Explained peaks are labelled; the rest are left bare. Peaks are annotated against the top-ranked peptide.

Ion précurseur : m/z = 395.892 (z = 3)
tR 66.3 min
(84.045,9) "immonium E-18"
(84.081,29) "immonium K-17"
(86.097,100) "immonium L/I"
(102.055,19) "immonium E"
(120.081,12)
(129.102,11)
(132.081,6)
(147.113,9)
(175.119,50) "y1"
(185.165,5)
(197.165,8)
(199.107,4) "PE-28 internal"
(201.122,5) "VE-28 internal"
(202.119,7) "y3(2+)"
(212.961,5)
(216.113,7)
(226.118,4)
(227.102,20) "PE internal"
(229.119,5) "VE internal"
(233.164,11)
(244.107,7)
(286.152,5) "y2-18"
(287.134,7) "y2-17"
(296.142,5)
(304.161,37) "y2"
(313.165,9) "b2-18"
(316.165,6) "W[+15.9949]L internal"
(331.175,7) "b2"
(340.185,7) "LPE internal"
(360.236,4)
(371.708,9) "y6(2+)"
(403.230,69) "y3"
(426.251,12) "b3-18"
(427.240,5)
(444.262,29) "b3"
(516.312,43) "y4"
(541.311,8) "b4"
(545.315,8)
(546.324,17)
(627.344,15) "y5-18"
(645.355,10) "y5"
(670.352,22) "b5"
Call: KW[+15.9949]LPELVER, favoured, 75%

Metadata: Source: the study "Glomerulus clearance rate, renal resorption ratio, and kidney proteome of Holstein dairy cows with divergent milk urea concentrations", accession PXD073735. Material from Bos taurus was analysed. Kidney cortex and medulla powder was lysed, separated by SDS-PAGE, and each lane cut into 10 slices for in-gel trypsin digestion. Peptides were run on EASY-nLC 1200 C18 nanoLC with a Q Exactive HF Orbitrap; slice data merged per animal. Experimental condition: strain: German Holstein; material: kidney cortex and medulla; medium: total mixed ration, 15% crude protein. Cleaved with trypsin. Acquired on Q Exactive HF.